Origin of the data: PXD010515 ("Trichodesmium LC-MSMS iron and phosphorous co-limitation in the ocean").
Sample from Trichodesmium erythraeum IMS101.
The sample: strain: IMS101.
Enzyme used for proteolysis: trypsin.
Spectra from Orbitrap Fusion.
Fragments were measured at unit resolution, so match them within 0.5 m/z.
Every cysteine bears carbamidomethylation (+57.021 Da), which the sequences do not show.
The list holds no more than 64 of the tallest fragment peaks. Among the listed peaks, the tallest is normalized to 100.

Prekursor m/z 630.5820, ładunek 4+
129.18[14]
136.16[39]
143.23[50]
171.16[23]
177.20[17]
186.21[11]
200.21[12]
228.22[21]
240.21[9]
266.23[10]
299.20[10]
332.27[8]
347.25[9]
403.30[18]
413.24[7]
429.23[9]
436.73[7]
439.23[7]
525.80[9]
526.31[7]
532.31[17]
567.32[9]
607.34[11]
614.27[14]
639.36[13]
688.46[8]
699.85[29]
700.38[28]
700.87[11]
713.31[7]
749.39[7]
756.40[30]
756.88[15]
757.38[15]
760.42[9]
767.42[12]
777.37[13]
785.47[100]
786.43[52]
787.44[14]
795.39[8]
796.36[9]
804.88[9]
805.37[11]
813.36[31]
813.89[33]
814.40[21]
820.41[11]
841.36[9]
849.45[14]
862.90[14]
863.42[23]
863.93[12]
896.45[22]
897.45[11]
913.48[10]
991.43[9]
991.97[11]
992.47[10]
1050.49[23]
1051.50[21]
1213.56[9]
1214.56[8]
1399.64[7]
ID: AVGFYGSLVNINAYHQPGVEAGKK
Confidence: firm
Modified residues: none | Chemical formula: C115H175N31O33 | Matched intensity: 54% | Bond coverage: 16 of 23 | Protein match: Glucose-6-phosphate isomerase (pgi, Q10XI2) | Position in protein: 433-456 | Organism: Trichodesmium erythraeum | Residues whose order the peaks leave open: A1-V2, F4-Y5, G6-L8, G18-V19, G22-K24
Ions assigned:
129.18[14] ?
136.16[39] Y immonium
143.23[50] a2
171.16[23] b2
177.20[17] ?
186.21[11] ?
200.21[12] a3
228.22[21] b3
240.21[9] ?
266.23[10] ?
299.20[10] ?
332.27[8] y3
347.25[9] a4
403.30[18] y4
413.24[7] ?
429.23[9] y12+++
436.73[7] ?
439.23[7] ?
525.80[9] y10++
526.31[7] ?
532.31[17] y5
567.32[9] a6
607.34[11] ?
614.27[14] ?
639.36[13] ?
688.46[8] y7
699.85[29] y13++
700.38[28] ?
700.87[11] ?
713.31[7] ?
749.39[7] ?
756.40[30] y14++
756.88[15] ?
757.38[15] ?
760.42[9] ?
767.42[12] y8-H2O or a8
777.37[13] b8-H2O
785.47[100] y8
786.43[52] y8 isotope
787.44[14] ?
795.39[8] b8
796.36[9] ?
804.88[9] ?
805.37[11] ?
813.36[31] ?
813.89[33] y15++
814.40[21] ?
820.41[11] ?
841.36[9] ?
849.45[14] ?
862.90[14] ?
863.42[23] y16++
863.93[12] ?
896.45[22] ?
897.45[11] ?
913.48[10] y9
991.43[9] ?
991.97[11] y19++
992.47[10] ?
1050.49[23] ?
1051.50[21] ?
1213.56[9] y11
1214.56[8] y11 isotope
1399.64[7] ?